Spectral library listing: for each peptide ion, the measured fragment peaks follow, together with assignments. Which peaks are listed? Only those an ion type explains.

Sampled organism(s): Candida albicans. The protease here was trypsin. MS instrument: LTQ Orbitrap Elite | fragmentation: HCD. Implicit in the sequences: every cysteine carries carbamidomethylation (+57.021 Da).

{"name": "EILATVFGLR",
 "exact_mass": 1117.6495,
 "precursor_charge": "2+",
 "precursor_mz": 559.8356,
 "mass": [876.53,858.53,763.45,745.44,692.41,591.37,510.30,492.29,475.27,409.25,373.22,356.22,345.23,338.21,328.20,286.18,271.18,268.17,243.14,227.18,225.12,215.14,205.10,201.12,199.18,185.13,183.11,175.12,173.13,173.09,171.11,158.09,157.13,120.08,102.06],
 "height": [5625,309,6289,785,5000,2257,298,3689,860,306,417,371,1144,1826,636,458,253,655,3650,258,903,10000,268,587,381,737,358,1906,1472,438,303,507,793,2637,758],
 "ann": ["y8+","y8-H2O+","y7+","y7-H2O+","y6+","y5+","b5-H2O+","y4+","y4-NH3+","b4-H2O+","y7-H2O++","b3+","y3+","b3-H2O+","y3-NH3+","LAT internal","y2-NH3+","LAT-H2O internal","b2+","IL internal","b2-H2O+","a2+","FG internal","TV internal","IL-CO internal","LA internal","TV-H2O internal","y1+","TV-CO internal","AT internal","GL internal","y1-NH3+","LA-CO internal","immonium F","a1+"]}
Confidence: 0.99

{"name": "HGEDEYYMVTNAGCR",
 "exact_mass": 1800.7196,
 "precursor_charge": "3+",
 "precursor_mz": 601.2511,
 "mass": [1025.37,908.40,894.33,866.33,777.37,731.27,713.25,703.27,678.30,661.27,577.25,568.20,560.23,463.21,439.16,392.17,375.15,324.13,216.10,201.12,195.09,183.11,175.12,173.13,136.08,129.07,110.07,104.05,102.06,101.07],
 "height": [1234,1161,3086,739,2168,3235,336,748,4355,528,2017,1503,521,1371,632,1254,367,323,755,1049,659,486,1376,769,10000,336,1514,2803,363,791],
 "ann": ["b8+","y8+","b7+","a7+","y7+","b6+","b6-H2O+","a6+","y6+","y6-NH3+","y5+","b5+","y5-NH3+","y4+","b4+","y3+","y3-NH3+","b3+","TN internal","VT internal","b2+","VT-H2O internal","y1+","VT-CO internal","immonium Y","AG internal","immonium H","immonium M","immonium E","AG-CO internal"]}
Confidence: 0.99

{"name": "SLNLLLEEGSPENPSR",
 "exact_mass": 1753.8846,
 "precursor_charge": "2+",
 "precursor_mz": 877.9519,
 "mass": [1327.65,1214.57,1101.49,972.44,843.40,786.37,699.35,541.34,473.25,428.25,410.24,400.26,359.21,341.22,315.17,201.12,183.11,175.12,173.13,102.06],
 "height": [3582,10000,9020,6244,8117,2543,5222,1977,2797,5632,1677,2292,3777,2630,8221,5466,1470,3219,3746,2503],
 "ann": ["y12+","y11+","y10+","y9+","y8+","y7+","y6+","b5+","y4+","b4+","b4-H2O+","a4+","y3+","LNL internal","b3+","b2+","b2-H2O+","y1+","a2+","immonium E"]}
Confidence: 0.99

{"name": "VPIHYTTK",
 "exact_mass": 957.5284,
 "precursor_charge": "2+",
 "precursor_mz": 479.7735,
 "mass": [859.47,762.42,649.33,631.32,512.27,511.27,503.23,494.26,430.24,421.23,414.22,402.18,381.71,349.21,348.21,325.17,301.13,273.14,251.15,248.16,230.15,211.15,197.13,183.15,169.13,147.11,136.08,130.09,129.10,110.07],
 "height": [3174,3301,8511,1256,4636,1126,566,689,8223,808,1379,984,853,3027,1958,2891,3796,1379,1851,2159,882,1953,2610,8613,2839,4966,1852,4111,6753,10000],
 "ann": ["y7+","y6+","y5+","y5-H2O+","y4+","PIHY internal","HYTT internal","y4-H2O+","y7++","y7-H2O++","IHY internal","HYT internal","y6++","y3+","PIH internal","y5++","HY internal","HY-CO internal","IH internal","y2+","y2-H2O+","PI internal","b2+","PI-CO internal","a2+","y1+","immonium Y","y1-NH3+","y1-H2O+","immonium H"]}
Confidence: 0.99

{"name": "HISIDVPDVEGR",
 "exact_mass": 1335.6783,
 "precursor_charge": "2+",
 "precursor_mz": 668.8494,
 "mass": [1199.63,1086.55,999.51,886.43,771.40,672.33,460.25,338.18,320.17,312.16,251.15,232.14,223.16,213.09,201.12,175.12,173.13,110.07,102.06],
 "height": [1046,6084,640,1009,2465,1561,1647,769,479,411,6294,1108,10000,423,742,1109,668,7539,851],
 "ann": ["y11+","y10+","y9+","y8+","y7+","y6+","y4+","b3+","b3-H2O+","DVP internal","b2+","y2+","a2+","PD internal","IS internal","y1+","IS-CO internal","immonium H","immonium E"]}
Confidence: 0.99

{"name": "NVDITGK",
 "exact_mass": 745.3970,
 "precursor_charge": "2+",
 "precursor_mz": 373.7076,
 "mass": [533.30,515.29,418.27,330.17,305.18,287.17,229.12,214.12,204.14,201.12,197.09,187.11,186.12,159.08,147.11,141.07,130.09,129.10],
 "height": [4324,352,1765,286,6714,479,1098,883,5967,2607,311,677,10000,295,3870,405,2507,4836],
 "ann": ["y5+","y5-H2O+","y4+","DIT internal","y3+","y3-H2O+","DI internal","b2+","y2+","y4-NH3++","b2-NH3+","y2-NH3+","a2+","TG internal","y1+","TG-H2O internal","y1-NH3+","y1-H2O+"]}
Confidence: 0.99